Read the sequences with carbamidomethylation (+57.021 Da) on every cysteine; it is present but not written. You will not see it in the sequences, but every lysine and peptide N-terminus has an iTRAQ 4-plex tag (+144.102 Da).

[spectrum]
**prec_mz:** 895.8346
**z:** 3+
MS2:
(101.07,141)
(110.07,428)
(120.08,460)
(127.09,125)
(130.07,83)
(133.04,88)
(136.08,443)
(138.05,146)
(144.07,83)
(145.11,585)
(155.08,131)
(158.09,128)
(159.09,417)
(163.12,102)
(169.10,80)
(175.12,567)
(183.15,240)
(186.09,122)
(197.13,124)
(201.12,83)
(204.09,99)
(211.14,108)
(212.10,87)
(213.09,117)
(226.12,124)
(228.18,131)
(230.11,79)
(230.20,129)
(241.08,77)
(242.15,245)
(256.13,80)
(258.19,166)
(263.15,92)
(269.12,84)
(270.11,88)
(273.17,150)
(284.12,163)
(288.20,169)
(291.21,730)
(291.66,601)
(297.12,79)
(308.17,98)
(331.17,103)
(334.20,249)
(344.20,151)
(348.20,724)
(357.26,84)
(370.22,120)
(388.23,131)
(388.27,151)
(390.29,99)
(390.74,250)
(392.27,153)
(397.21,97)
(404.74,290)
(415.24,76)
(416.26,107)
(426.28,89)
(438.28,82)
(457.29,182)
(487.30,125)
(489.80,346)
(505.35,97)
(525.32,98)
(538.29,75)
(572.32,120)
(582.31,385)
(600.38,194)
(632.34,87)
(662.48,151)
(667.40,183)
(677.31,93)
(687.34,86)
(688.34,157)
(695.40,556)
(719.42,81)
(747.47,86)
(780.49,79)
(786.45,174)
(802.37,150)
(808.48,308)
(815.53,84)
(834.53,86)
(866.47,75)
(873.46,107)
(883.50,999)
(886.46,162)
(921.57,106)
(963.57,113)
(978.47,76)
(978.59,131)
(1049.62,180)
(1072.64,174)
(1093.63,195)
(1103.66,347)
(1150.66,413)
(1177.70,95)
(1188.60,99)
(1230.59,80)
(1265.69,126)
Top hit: AATHGLILGALQEDGPLPGELAQLR picked at isotope +1
Estimated probability: 90%
Modified residues: only the fixed ones | Calculated mass: 2683.4779 Da | Share of listed intensity explained: 54% | Backbone bonds with an ion: 18 of 24 | Residues the ladder does not order: A1-T3, L11-E13, P16-L17, G19-E20
Identified fragments:
175.12 → y1
288.20 → y2
416.26 → y3
487.30 → y4
600.38 → y5
786.45 → y7
883.50 → y8
1093.63 → y10
1150.66 → y11
1265.69 → y12
388.23 → b3
263.15 → b4 2+
582.31 → b5
291.66 → b5 2+
695.40 → b6
348.20 → b6 2+
808.48 → b7
404.74 → b7 2+
921.57 → b8
978.59 → b9
489.80 → b9 2+
1049.62 → b10
525.32 → b10 2+
158.09 → y1-NH3
866.47 → y8-NH3
873.46 → y17-H2O 2+
370.22 → b3-H2O
667.40 → a6
780.49 → a7
127.09 → internal-GP-CO
155.08 → internal-GP
183.15 → internal-PL-CO
211.14 → internal-PL
242.15 → internal-LQ
270.11 → internal-DGP
284.12 → internal-PGE
308.17 → internal-HGL
397.21 → internal-LPGE
101.07 → immonium Q
110.07 → immonium H
145.11 → whole tag

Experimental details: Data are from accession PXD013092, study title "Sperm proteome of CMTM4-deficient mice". The analysed material came from Mus musculus. Cmtm4 knockout mice made by CRISPR-Cas9 show male infertility. Sperm proteins from pooled knockout and wild-type mice were compared by iTRAQ-labelled quantitative proteomics. Sample details: material: sperm; itraq mix: Cmtm4 knockout and wild type. Cleavage enzyme: trypsin. Note that the instrument was Q Exactive.